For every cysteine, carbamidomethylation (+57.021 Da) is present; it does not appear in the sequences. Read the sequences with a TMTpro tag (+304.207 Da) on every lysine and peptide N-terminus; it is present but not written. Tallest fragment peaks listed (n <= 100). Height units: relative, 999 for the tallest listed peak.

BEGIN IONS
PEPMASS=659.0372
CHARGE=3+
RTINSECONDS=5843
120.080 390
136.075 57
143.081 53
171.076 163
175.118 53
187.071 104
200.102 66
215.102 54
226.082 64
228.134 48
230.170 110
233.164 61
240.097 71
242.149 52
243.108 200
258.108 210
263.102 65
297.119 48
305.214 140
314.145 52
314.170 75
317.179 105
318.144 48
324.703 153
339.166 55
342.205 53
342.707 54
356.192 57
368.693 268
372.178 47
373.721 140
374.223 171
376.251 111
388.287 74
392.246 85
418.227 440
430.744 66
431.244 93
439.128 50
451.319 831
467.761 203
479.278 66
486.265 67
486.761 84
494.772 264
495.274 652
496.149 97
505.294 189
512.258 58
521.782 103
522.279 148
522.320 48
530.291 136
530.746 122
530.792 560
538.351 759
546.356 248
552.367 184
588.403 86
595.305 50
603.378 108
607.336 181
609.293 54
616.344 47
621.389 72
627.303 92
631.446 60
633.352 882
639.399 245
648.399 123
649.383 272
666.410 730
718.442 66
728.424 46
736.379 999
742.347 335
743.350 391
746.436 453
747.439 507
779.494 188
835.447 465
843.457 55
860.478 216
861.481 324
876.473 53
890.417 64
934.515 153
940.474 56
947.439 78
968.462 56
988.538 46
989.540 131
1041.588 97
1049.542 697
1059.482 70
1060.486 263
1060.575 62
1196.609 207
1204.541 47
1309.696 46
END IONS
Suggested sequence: SSQEVVDFIQSK, probability 0.99
Modifications: only the fixed ones; Calculated mass: 1974.0919 Da; Precursor mass error: -1.1 ppm; Share of listed intensity explained: 37%; Backbone bonds with an ion: 11 of 11; Source protein: Protein phosphatase 1G (PPM1G, O15355); Protein's organism: Homo sapiens; Neutral mass: 1974.090 Da; Residues the ladder does not order: none
Ions assigned:
b(4): 736.38
y(1): 451.32
y(2): 538.35
y(3): 666.41
b(7): 1049.54
b(5): 835.45
imm F: 120.08
y(3)-NH3: 649.38
b(8): 1196.61
y(4): 779.49
b(3): 607.34
y(3)-H2O(2+): 324.70
b(6): 934.52
intact tag: 305.21
y(3)-H2O: 648.40
y(6): 1041.59
b(1): 392.25
int VVD: 314.17
b(2): 479.28
b(9): 1309.70

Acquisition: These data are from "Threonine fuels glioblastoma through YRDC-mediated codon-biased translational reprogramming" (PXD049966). Taxonomy: Homo sapiens. Sample details: strain: GSC456; material: glioblastoma stem cells; health: glioblastoma; fraction: 04. enzyme=trypsin. Mass spectrometer: Orbitrap Fusion Lumos. Fragmentation method: HCD.